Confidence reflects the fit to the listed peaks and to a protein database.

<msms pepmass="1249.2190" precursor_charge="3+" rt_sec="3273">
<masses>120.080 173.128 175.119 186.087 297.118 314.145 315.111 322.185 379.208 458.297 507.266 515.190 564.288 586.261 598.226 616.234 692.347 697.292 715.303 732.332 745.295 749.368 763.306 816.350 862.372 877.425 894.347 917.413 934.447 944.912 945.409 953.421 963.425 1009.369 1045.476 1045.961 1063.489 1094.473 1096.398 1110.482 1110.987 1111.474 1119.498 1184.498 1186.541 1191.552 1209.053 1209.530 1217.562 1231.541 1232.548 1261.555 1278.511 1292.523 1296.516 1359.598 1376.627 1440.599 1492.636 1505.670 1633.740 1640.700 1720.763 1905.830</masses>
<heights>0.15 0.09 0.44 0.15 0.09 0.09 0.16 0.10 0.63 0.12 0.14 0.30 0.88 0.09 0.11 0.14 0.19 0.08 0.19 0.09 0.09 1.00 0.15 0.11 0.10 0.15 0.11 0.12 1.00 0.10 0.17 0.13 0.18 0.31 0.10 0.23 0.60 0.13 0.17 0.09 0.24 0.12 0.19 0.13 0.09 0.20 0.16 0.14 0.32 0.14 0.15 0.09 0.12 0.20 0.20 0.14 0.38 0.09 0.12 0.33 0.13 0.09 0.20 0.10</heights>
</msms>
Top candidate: VTPGC[+57.0215]AETFM[+15.9949]DSPVFGQGQSQEQGQEGQGQGQGFR
Estimated probability: 0.85
Alternatives: none
Modifications: carbamidomethylation on C5 and oxidation on M10
Molecular formula: C155H233N47O58S2
Theoretical neutral mass: 3744.6169 Da
Matched intensity: 79%
Bond coverage: 23 of 34
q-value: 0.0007
Residues whose order the peaks leave open: V1-A6, M10-S12, P13-V14, G16-Q17, G18-Q19, Q23-G24
Fragment annotation: 120.08 is imm(F); 173.13 is a2; 175.12 is y1; 186.09 is GQ internal; 314.15 is QGQ internal; 315.11 is PGC[+57.0215] internal; 322.19 is y2; 379.21 is y3; 507.27 is y4; 515.19 is PGC[+57.0215]AE internal; 564.29 is y5; 586.26 is b6; 616.23 is PGC[+57.0215]AET internal; 692.35 is y6; 697.29 is b7-H2O; 715.30 is b7; 732.33 is y7-NH3; 749.37 is y7; 816.35 is b8; 877.43 is y8; 917.41 is y9-NH3; 934.45 is y9; 944.91 is y18-NH3^2; 945.41 is b9-H2O; 953.42 is y18^2; 963.43 is b9; 1045.48 is y10-H2O; 1045.96 is y20^2; 1063.49 is y10; 1110.48 is y21-H2O^2; 1110.99 is y21-NH3^2; 1119.50 is y21^2; 1191.55 is y11; 1209.05 is y23-NH3^2; 1217.56 is y23^2; 1231.54 is y12-NH3; 1232.55 is y12-NH3 M+1; 1359.60 is y13-NH3; 1376.63 is y13; 1505.67 is y14; 1633.74 is y15; 1720.76 is y16; 1905.83 is y18

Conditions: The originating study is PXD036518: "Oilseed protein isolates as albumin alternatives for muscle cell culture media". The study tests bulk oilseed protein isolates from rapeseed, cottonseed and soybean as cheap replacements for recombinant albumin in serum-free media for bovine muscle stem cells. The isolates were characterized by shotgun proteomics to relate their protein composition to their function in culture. Peptides were generated by digestion with trypsin. Measured on Orbitrap Exploris 480 (HCD).